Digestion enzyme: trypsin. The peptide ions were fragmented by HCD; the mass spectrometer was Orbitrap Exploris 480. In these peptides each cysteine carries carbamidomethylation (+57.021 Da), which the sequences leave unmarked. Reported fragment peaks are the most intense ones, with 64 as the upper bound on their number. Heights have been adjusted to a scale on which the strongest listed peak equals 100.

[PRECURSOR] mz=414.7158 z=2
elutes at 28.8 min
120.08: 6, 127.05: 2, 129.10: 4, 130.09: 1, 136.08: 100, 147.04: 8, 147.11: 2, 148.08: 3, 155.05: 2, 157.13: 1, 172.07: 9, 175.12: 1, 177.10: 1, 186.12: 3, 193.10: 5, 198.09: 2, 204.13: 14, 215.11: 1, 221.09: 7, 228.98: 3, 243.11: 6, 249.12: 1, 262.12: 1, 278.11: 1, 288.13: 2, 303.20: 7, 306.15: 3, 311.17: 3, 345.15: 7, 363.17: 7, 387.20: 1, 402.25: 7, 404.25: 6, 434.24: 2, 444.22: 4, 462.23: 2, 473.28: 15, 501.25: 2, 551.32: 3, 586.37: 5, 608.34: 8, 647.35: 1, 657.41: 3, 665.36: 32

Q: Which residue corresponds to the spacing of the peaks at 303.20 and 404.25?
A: Taking the difference yields 101.05, in agreement with threonine (T), residue mass 101.05.

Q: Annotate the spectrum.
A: imm(F) at 120.08 | y(1)-H2O at 129.10 | y(1)-NH3 at 130.09 | imm(Y) at 136.08 | y(1) at 147.11 | y(2)-H2O at 186.12 | a(2) at 193.10 | y(2) at 204.13 | b(2) at 221.09 | int. FT at 249.12 | int. GGF at 262.12 | b(3) at 278.11 | int. GFT-H2O at 288.13 | y(3) at 303.20 | int. GFT at 306.15 | int. GGFT at 363.17 | y(4) at 404.25 | y(5) at 551.32 | y(6) at 608.34 | y(7)-H2O at 647.35 | y(7) at 665.36

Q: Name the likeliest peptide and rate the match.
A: YGGFTVGK
Chance of being right: 0.99
Also possible: none close

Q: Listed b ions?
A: b2 and b3.